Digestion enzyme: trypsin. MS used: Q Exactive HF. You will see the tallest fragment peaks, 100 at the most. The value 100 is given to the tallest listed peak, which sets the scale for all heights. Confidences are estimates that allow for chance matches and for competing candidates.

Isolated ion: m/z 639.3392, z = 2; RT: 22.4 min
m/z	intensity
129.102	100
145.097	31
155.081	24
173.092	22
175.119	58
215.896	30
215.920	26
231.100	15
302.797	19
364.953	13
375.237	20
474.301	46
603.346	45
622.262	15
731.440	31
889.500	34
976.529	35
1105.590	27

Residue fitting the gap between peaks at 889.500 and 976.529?
That is a gap of 87.029, so it matches serine (S) (residue mass 87.032).

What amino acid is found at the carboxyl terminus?
Arginine (R).

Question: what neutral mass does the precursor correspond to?
1276.664 Da, the result of (m/z minus 1.00728) times 2.

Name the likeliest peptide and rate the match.
ATESGTKEVTVR - 0.99

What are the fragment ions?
{"175.12": "y1", "375.24": "y3", "474.30": "y4", "603.35": "y5", "731.44": "y6", "889.50": "y8", "976.53": "y9", "1105.59": "y10", "173.09": "b2", "155.08": "b2-H2O", "145.10": "a2", "231.10": "int. TE"}

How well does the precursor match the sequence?
The mass error is +1.2 ppm, as the calculated m/z is 639.3384.

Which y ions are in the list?
y1, y3, y4, y5, y6, y8, y9 and y10.

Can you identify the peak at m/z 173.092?
Ion: b2. m/z: 173.092. Corresponds to the first 2 residues (AT), charge 1+.

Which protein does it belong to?
Pyruvate dehydrogenase E1 component subunit beta (An01g00100, A0A254TZ74, Aspergillus niger), residues 40 to 51; number of other genes with the same peptide: 7.